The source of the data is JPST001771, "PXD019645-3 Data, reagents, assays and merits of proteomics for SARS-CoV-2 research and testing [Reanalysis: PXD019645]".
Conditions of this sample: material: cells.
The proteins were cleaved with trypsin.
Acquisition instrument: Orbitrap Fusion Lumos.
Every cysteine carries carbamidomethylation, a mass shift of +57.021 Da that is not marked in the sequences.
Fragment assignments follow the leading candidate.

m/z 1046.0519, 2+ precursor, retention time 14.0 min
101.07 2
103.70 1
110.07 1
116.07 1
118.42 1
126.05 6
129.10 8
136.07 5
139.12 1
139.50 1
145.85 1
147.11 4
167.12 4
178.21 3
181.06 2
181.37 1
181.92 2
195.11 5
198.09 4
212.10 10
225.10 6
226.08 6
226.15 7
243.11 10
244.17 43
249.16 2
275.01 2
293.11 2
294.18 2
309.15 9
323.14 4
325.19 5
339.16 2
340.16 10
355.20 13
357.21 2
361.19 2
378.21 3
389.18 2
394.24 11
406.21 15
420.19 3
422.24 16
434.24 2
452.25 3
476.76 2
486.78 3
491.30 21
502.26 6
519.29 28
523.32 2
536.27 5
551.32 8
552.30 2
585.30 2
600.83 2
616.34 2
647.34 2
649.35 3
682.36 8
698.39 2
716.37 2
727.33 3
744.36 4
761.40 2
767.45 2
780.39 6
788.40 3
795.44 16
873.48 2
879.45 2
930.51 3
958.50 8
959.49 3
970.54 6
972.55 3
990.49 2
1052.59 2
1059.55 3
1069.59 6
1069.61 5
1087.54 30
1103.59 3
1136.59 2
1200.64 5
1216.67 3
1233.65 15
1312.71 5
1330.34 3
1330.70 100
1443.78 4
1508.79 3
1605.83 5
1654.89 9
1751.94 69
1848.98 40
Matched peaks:
- 101.07: a1
- 129.10: y1-H2O
- 136.07: Imm-Y
- 147.11: y1
- 167.12: int. PP-CO
- 195.11: int. PP
- 212.10: int. NP
- 225.10: b2-H2O
- 226.08: b2-NH3
- 226.15: y2-H2O
- 243.11: b2
- 244.17: y2
- 293.11: int. YE
- 309.15: int. NPP
- 323.14: b3-NH3
- 325.19: int. PNL
- 339.16: int. PPGS
- 340.16: b3
- 355.20: y3-H2O
- 357.21: int. GSLV
- 406.21: int. NPPP
- 420.19: b4-NH3
- 422.24: int. PPNL
- 452.25: int. PPGSL
- 519.29: int. PPPNL
- 536.27: y4
- 551.32: int. PPGSLV
- 649.35: y5
- 744.36: b7-NH3
- 761.40: b7
- 780.39: y6
- 879.45: y7
- 1136.59: y10
- 1233.65: y11
- 1312.71: y12-H2O
- 1330.70: y12
- 1443.78: y13
- 1654.89: y15
- 1751.94: y16
- 1848.98: y17
Peptide: QNPPPNLPPGSLVMLYEPK
Match probability: 99%
Precursor error: +1.1 ppm
Matched intensity: 68%
Order not shown by the fragments: Q1-N2, P5-N6, G10-L12, Y16-E17